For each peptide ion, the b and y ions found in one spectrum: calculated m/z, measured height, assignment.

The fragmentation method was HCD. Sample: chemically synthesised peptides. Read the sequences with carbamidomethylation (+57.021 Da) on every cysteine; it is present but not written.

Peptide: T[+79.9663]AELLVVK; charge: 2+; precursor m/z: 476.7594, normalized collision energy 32
147.113,47 y1
246.181,35 y2
345.250,26 y3
386.252,11 y7²⁺
458.334,36 y4
571.418,79 y5
700.460,78 y6
771.497,100 y7

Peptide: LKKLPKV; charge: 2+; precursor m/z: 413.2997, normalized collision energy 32
118.086,10 y1
242.186,16 b2
246.181,20 y2
290.713,1 b5²⁺
292.710,2 y5²⁺
343.234,100 y3
354.760,24 b6²⁺
356.758,19 y6²⁺
370.281,19 b3
456.318,21 y4
483.365,17 b4
580.418,1 b5
584.413,49 y5
708.513,1 b6
712.508,24 y6

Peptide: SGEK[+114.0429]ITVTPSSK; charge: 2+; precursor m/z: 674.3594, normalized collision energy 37
145.061,5 b2
147.113,6 y1
234.145,18 y2
274.103,6 b3
321.177,14 y3
418.230,100 y4
516.241,16 b4
519.277,36 y5
537.811,2 y9²⁺
618.346,10 y6
629.325,6 b5
719.393,50 y7
730.373,2 b6
829.441,1 b7
832.477,28 y8
930.489,1 b8
1074.615,3 y9

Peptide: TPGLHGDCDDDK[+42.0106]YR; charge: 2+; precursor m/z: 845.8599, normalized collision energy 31
175.119,6 y1
256.129,21 b3
369.213,4 b4
506.272,12 b5
508.288,30 y3
623.315,17 y4
661.757,100 y10²⁺
718.299,13 y11²⁺
738.342,15 y5
746.810,40 y12²⁺
795.336,50 y13²⁺
1013.399,30 y7
1128.426,8 y8
1185.448,90 y9
1322.507,40 y10
1492.612,7 y12

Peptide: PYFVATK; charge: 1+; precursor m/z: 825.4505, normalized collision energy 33
147.113,6 y1
248.160,10 y2
261.123,66 b2
319.198,20 y3
408.192,100 b3
418.266,26 y4
507.260,31 b4
565.334,21 y5
578.297,23 b5
679.345,8 b6
728.398,7 y6

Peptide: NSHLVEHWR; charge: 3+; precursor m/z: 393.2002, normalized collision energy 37
175.119,100 y1
249.632,20 y3²⁺
339.141,8 b3
361.198,64 y2
363.688,5 y5²⁺
420.230,3 y6²⁺
452.225,5 b4
498.257,35 y3
627.300,27 y4
726.368,22 y5
839.452,16 y6

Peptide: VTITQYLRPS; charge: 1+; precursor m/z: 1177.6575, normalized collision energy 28
203.103,4 y2
359.204,7 y3
415.255,9 b4
472.288,5 y4
543.314,14 b5
635.351,8 y5
706.377,18 b6
763.410,7 y6
819.461,8 b7
864.457,5 y7
975.562,100 b8
1072.615,13 b9

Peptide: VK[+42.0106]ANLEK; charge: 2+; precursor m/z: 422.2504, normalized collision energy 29
147.113,31 y1
228.134,11 b4²⁺
270.181,25 b2
276.155,15 y2
341.218,10 b3
372.716,20 y6²⁺
389.239,9 y3
455.261,8 b4
503.282,10 y4
568.345,7 b5
574.320,100 y5
744.425,74 y6

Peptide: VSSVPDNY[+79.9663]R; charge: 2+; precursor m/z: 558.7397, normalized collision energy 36
175.119,12 y1
187.108,10 b2
274.140,5 b3
372.639,29 y5²⁺
418.149,2 y2
532.192,26 y3
647.219,10 y4
744.271,100 y5
843.340,3 y6
930.372,10 y7
1017.404,6 y8

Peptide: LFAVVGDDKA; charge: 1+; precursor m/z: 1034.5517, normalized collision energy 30
218.150,11 y2
261.160,38 b2
332.197,100 b3
333.177,12 y3
431.265,51 b4
448.204,10 y4
505.225,52 y5
604.294,47 y6
702.382,7 b7
703.362,16 y7
774.399,16 y8
817.409,6 b8

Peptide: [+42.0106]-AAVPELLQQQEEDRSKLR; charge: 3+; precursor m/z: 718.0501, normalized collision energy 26
185.092,14 b2
284.160,12 b3
644.834,1 y10²⁺
659.431,1 y5
708.863,3 y11²⁺
765.405,4 y12²⁺
821.947,5 y13²⁺
886.469,3 y14²⁺
934.995,100 y15²⁺
984.529,1 y16²⁺

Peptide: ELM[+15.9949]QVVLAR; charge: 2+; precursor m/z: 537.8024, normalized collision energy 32
175.119,17 y1
243.134,8 b2
246.156,27 y2
359.240,50 y3
390.169,5 b3
416.739,20 y7²⁺
458.309,100 y4
473.281,3 y8²⁺
518.228,2 b4
557.377,58 y5
617.296,3 b5
685.436,71 y6
832.471,20 y7

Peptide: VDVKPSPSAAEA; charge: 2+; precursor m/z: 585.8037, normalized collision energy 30
215.103,38 b2
219.098,27 y2
290.135,18 y3
314.171,13 b3
405.721,25 b8²⁺
441.240,49 b9²⁺
476.759,56 b10²⁺
545.257,16 y6
729.341,22 y8
810.436,35 b8
857.436,16 y9
881.473,100 b9
952.510,91 b10
956.505,13 y10